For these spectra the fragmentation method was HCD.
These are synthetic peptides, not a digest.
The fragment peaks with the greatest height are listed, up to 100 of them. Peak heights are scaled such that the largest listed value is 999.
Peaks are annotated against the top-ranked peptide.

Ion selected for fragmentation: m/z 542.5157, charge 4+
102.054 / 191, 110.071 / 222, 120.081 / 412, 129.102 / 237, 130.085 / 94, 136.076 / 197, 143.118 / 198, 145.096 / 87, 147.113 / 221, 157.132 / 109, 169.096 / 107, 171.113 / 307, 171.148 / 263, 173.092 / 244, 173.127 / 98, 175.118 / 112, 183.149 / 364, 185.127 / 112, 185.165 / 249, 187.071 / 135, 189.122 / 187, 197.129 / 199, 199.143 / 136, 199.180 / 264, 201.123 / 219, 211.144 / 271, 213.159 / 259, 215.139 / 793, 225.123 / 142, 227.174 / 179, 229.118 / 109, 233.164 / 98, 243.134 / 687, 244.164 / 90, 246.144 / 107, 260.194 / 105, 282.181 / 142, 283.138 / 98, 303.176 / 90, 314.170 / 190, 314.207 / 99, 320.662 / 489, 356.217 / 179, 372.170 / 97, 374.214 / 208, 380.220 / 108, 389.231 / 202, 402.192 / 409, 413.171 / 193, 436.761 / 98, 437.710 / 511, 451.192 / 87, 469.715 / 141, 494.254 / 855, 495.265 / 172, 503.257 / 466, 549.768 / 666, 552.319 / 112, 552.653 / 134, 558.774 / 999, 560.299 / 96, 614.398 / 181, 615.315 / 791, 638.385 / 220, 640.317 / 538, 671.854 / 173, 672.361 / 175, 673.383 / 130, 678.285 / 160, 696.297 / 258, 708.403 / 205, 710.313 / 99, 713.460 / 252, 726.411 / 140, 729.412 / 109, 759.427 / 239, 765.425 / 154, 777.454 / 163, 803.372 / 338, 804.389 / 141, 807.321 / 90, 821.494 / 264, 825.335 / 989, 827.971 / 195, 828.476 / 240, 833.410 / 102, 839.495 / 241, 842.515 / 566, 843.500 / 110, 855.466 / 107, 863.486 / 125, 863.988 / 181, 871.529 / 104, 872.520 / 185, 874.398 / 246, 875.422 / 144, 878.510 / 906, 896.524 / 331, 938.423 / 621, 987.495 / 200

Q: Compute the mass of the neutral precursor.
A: 2166.034 Da, calculated as (m/z − 1.00728) × 4.

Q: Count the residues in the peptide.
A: Number of residues: 20.

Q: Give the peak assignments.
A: 102.054 = imm E, 110.071 = imm H, 136.076 = imm Y, 175.118 = y1, 303.176 = y3, 314.170 = int AEL, 320.662 = y6(2+), 356.217 = int ELL, 374.214 = y4, 402.192 = y7(2+), 413.171 = b8(2+), 437.710 = y8(2+), 451.192 = b4, 469.715 = b9(2+), 494.254 = y9(2+), 503.257 = y5, 549.768 = y10-H2O(2+), 558.774 = y10(2+), 615.315 = y11(2+), 640.317 = y6, 671.854 = y12(2+), 672.361 = y12(2+) iso1, 678.285 = b7-H2O, 696.297 = b7, 803.372 = y7, 807.321 = b8-H2O, 825.335 = b8, 938.423 = b9, 987.495 = y9

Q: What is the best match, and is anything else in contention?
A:
  DPTHSSAELLELAYHEAAGR, firm

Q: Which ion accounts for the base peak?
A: m/z 558.774 is y10(2+): the last 10 residues (ELAYHEAAGR), charge 2+.

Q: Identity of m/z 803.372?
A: The ion at m/z 803.372 is y7, corresponding to the last 7 residues (YHEAAGR), charge 1+.

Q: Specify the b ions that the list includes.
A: b4, b7, b8 and b9.

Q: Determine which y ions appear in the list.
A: y1, y3, y4, y5, y6, y7, y8, y9, y10, y11 and y12.